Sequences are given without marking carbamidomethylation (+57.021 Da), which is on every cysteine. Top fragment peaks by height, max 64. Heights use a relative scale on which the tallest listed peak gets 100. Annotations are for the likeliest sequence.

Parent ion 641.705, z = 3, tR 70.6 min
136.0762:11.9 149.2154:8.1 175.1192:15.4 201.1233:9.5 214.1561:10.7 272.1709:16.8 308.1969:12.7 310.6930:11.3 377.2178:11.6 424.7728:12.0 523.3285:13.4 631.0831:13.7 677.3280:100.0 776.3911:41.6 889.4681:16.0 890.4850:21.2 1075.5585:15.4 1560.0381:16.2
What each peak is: y5 (677.33); y6 (776.39); y7 (889.47); y1 (175.12); y9 (1075.56); b5-H2O (523.33); PPL internal (308.20); a2 (214.16); IS internal (201.12)
Sequences that fit:
- QIVISPPLSVIVPEFER - probable
Formula: C90H147N21O25
Monoisotopic mass: 1922.0877 Da
Species: Homo sapiens
Measured neutral mass: 1922.093 Da

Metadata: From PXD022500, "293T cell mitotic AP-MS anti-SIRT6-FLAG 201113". Organism of origin: Homo sapiens. The sample: strain: HEK293T; material: cells; treatment: paclitaxel (mitotic arrest); time: mitosis; medium: DMEM with 10% fetal bovine serum; extract: anti-FLAG immunoprecipitation, in-gel digest. Peptides were produced with trypsin as the protease. Fragmentation was carried out by HCD, with Q Exactive HF as the instrument.